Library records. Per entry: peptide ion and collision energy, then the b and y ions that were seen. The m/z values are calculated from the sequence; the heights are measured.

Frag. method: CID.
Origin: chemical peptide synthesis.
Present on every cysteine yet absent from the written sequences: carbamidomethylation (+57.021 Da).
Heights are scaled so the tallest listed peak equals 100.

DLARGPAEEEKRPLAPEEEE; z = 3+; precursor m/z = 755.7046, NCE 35
229.118 1 (b2)
257.143 1 (b5^2)
277.103 1 (y2)
300.155 1 (b3)
305.669 1 (b6^2)
341.188 1 (b7^2)
406.146 1 (y3)
456.257 2 (b4)
470.230 1 (b9^2)
513.278 1 (b5)
534.751 1 (b10^2)
535.188 1 (y4)
535.262 1 (y9^2)
599.309 8 (y10^2)
610.331 1 (b6)
632.241 27 (y5)
663.830 26 (y11^2)
676.849 15 (b12^2)
681.368 2 (b7)
703.278 6 (y6)
725.376 2 (b13^2)
728.352 6 (y12^2)
781.918 18 (b14^2)
810.410 8 (b8)
817.436 100 (b15^2)
828.392 1 (y14^2)
865.963 4 (b16^2)
905.429 3 (y16^2)
913.415 5 (y8)
930.484 36 (b17^2)
939.453 8 (b9)
983.479 1 (y17^2)
995.005 51 (b18^2)
1018.998 1 (y18^2)
1059.527 25 (b19^2)
1068.496 11 (b10)
1069.516 9 (y9)
1075.540 1 (y19^2)
1196.591 1 (b11)
1197.611 1 (y10)
1326.654 1 (y11)
1352.692 1 (b12)
1455.696 1 (y12)
1584.739 1 (y13)
1655.776 1 (y14)

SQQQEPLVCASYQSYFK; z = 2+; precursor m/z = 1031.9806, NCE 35
294.181 2 (y2)
344.156 4 (b3)
457.245 4 (y3)
472.215 5 (b4)
497.237 1 (y8^2)
544.277 8 (y4)
577.253 1 (y9^2)
601.258 20 (b5)
626.787 1 (y10^2)
672.335 9 (y5)
683.329 2 (y11^2)
698.310 2 (b6)
731.855 3 (y12^2)
796.377 2 (y13^2)
811.394 6 (b7)
835.398 10 (y6)
860.406 5 (y14^2)
910.463 39 (b8)
922.430 18 (y7)
924.435 28 (y15^2)
988.465 11 (y16^2)
993.468 23 (y8)
1070.494 8 (b9)
1141.531 11 (b10)
1153.498 74 (y9)
1228.563 5 (b11)
1252.567 22 (y10)
1365.651 4 (y11)
1391.626 6 (b12)
1462.703 100 (y12)
1519.685 9 (b13)
1591.746 19 (y13)
1606.717 3 (b14)
1719.805 6 (y14)
1769.780 6 (b15)
1916.848 2 (b16)

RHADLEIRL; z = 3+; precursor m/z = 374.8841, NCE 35
132.102 2 (y1)
147.587 7 (b2^2)
183.106 8 (b3^2)
201.147 6 (y3^2)
240.619 100 (b4^2)
265.668 2 (y4^2)
288.203 14 (y2)
294.167 24 (b2)
297.161 32 (b5^2)
322.211 16 (y5^2)
361.683 49 (b6^2)
365.204 9 (b3)
379.724 1 (y6^2)
401.287 82 (y3)
415.243 3 (y7^2)
418.225 2 (b7^2)
480.231 48 (b4)
483.772 1 (y8^2)
496.275 5 (b8^2)
530.330 58 (y4)
593.315 13 (b5)
643.414 24 (y5)
722.358 2 (b6)
758.441 6 (y6)
829.478 1 (y7)
835.442 1 (b7)

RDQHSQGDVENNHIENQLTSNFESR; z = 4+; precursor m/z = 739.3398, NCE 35
251.453 1 (b6^3)
262.151 8 (y2)
269.130 3 (b4^2)
269.635 1 (y4^2)
272.135 12 (b2)
308.802 1 (b8^3)
376.675 8 (b6^2)
384.839 2 (b10^3)
391.194 6 (y3)
400.194 5 (b3)
405.186 5 (b7^2)
420.696 4 (y7^2)
422.853 2 (b11^3)
462.700 17 (b8^2)
477.238 4 (y8^2)
506.554 15 (b13^3)
512.234 6 (b9^2)
525.590 7 (y13^3)
537.253 9 (b4)
538.262 16 (y4)
541.267 3 (y9^2)
544.249 11 (b14^3)
563.604 4 (y14^3)
576.755 9 (b10^2)
587.263 26 (b15^3)
598.289 4 (y10^2)
624.285 6 (b5)
625.277 13 (b16^3)
633.777 7 (b11^2)
644.633 2 (y16^3)
652.305 18 (y5)
662.810 27 (y11^2)
667.963 100 (b17^3)
677.656 6 (y17^3)
690.798 18 (b12^2)
705.658 41 (b18^3)
715.998 1 (y18^3)
719.352 6 (y12^2)
735.005 1 (y19^3)
739.337 1 (y6)
739.341 1 (b19^3)
752.343 3 (b6)
759.327 11 (b13^2)
768.351 4 (b20^3)
777.691 3 (y20^3)
806.702 10 (y21^3)
809.365 1 (b7)
815.869 3 (b14^2)
840.385 73 (y7)
844.903 6 (y14^2)
852.388 2 (y22^3)
855.388 10 (b22^3)
880.391 20 (b15^2)
895.075 9 (y23^3)
898.403 10 (b23^3)
901.924 2 (y15^2)
924.392 5 (b8)
927.413 4 (b24^3)
933.417 2 (y24^3)
937.412 11 (b16^2)
953.469 15 (y8)
966.446 8 (y16^2)
1001.442 56 (b17^2)
1015.980 7 (y17^2)
1023.460 2 (b9)
1057.984 16 (b18^2)
1073.493 2 (y18^2)
1081.527 2 (y9)
1102.004 9 (y19^2)
1108.507 3 (b19^2)
1152.503 2 (b10)
1195.570 5 (y10)
1209.549 2 (y21^2)
1266.546 1 (b11)
1282.579 1 (b22^2)
1324.613 6 (y11)
1347.100 1 (b23^2)
1380.589 1 (b12)
1390.616 1 (b24^2)
1437.697 3 (y12)
1517.648 1 (b13)

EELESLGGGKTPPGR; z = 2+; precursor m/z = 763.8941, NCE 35
232.140 1 (y2)
259.092 5 (b2)
329.193 7 (y3)
372.177 5 (b3)
385.219 1 (y8^2)
413.730 4 (y9^2)
426.246 100 (y4)
470.272 5 (y10^2)
501.219 3 (b4)
513.788 24 (y11^2)
527.294 46 (y5)
551.275 1 (b11^2)
578.309 10 (y12^2)
588.251 4 (b5)
634.852 54 (y13^2)
648.328 3 (b13^2)
655.389 10 (y6)
699.373 24 (y14^2)
701.335 7 (b6)
712.410 15 (y7)
758.357 1 (b7)
769.432 21 (y8)
815.378 2 (b8)
826.453 85 (y9)
872.400 4 (b9)
939.537 22 (y10)
1000.495 14 (b10)
1026.569 32 (y11)
1101.542 65 (b11)
1155.612 8 (y12)
1198.595 3 (b12)
1268.696 3 (y13)
1295.648 1 (b13)
1352.669 3 (b14)
1397.738 1 (y14)